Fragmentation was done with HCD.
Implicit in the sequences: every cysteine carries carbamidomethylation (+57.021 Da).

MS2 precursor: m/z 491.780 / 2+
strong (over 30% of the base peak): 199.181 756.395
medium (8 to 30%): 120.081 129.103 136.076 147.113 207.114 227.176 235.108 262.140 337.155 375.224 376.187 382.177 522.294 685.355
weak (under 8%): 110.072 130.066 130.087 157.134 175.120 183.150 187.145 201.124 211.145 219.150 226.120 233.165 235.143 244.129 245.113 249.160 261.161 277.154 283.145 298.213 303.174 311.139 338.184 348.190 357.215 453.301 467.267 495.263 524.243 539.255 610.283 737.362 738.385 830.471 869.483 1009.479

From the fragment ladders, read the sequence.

The precursor m/z of 491.780 at charge 2+ translates to a neutral mass of 981.545 Da.

y series, C-terminal residue first, counted from water plus a proton (19.018):
y1 147.113: +128.095 = K
y2 262.140: +115.027 = D
y3 375.224: +113.084 = L/I
y4 522.294: +147.070 = F
y5 685.355: +163.061 = Y
y6 756.395: +71.040 = A
y7 869.483: +113.088 = L/I
Final y -> MH+: 113.07 = L/I

b-ion series, N-terminus onward, starting at 1.007 (a proton):
b2 227.176: +226.169 = maybe L/I + L/I
b3 298.213: +71.037 = A

The matched sequence, LLAYFLDK, has a theoretical mass of 981.554 Da. The mass differences alone cannot distinguish L from I.

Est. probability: 90%
Ion assignments:
mz,ion
199.181,a(2)+
756.395,y(6)+
227.176,b(2)+
382.177,int AYF
262.140,y(2)+
136.076,Y immonium
120.081,F immonium
375.224,y(3)+
235.108,int AY
522.294,y(4)+
129.103,y(1)-H2O+
685.355,y(5)+
207.114,int AY-CO
147.113,y(1)+
376.187,int FLD
130.087,y(1)-NH3+
283.145,int YF-CO
233.165,int FL-CO
311.139,int YF
869.483,y(7)+
261.161,int FL
495.263,int LAYF
244.129,y(2)-H2O+
539.255,int YFLD
348.190,int LAY
298.213,b(3)+
245.113,y(2)-NH3+
738.385,y(6)-H2O+
357.215,y(3)-H2O+